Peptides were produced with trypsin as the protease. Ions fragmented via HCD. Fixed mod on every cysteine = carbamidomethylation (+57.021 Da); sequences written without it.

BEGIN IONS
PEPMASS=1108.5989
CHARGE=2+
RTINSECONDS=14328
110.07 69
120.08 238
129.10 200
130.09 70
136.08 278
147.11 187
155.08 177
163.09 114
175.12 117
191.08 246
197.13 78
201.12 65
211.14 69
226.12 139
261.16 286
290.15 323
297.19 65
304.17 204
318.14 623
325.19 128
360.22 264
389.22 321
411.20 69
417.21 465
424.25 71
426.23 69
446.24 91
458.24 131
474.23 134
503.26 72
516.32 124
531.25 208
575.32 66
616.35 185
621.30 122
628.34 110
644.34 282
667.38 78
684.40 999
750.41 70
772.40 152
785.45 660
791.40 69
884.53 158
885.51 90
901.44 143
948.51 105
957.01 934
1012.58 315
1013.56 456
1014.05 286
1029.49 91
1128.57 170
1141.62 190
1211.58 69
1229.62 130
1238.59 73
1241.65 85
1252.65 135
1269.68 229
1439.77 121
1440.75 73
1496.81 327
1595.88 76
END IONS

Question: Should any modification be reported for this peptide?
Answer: Reportable modification: yes; carbamylation on the N-terminus.

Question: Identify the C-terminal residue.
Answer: Lysine (K)

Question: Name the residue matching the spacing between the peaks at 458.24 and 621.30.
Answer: Here the gap is 163.06, a match for tyrosine (Y) with its residue mass of 163.06.

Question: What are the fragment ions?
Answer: 147.11 is y1 +K | 261.16 is y2 +N | 360.22 is y3 +V | 516.32 is y5 +GV | 684.40 is y7 +PA | 785.45 is y8 +T | 884.53 is y9 +V | 1012.58 is y11 +GA | 1141.62 is y12 +E | 1269.68 is y13 +Q | 1439.77 is y15 +GI | 1496.81 is y16 +G | 1595.88 is y17 +V | 957.01 is y20^2 +PGY | 1013.56 is y21^2 +L | 191.08 is b1 +(+43.01)-F | 304.17 is b2 +L | 458.24 is b4 +PG | 621.30 is b5 +Y | 129.10 is y1-H2O | 130.09 is y1-NH3 | 667.38 is y7-NH3 | 1252.65 is y13-NH3 | 948.51 is y20-NH3^2 | 163.09 is a1 | 155.08 is internal PG | 201.12 is internal VT | 211.14 is internal LP | 226.12 is internal PAG | 318.14 is internal PGY | 325.19 is internal PAGV | 417.21 is internal PGYV | 424.25 is internal PAGVV | 474.23 is internal PGYVG | 531.25 is internal PGYVGG | 120.08 is imm. F | 136.08 is imm. Y

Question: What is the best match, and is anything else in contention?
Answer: (+43.01)-FLPGYVGGIQEGAVTPAGVVNK (very likely, 90%)

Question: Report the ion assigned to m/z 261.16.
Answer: m/z 261.16 is assigned as y2, that is, the last 2 residues (NK), charge 1+.

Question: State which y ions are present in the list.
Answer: y1, y2, y3, y5, y7, y8, y9, y11, y12, y13, y15, y16, y17, y20 and y21.

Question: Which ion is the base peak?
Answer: The identity of the m/z 684.40 peak is y7: the last 7 residues (PAGVVNK), charge 1+.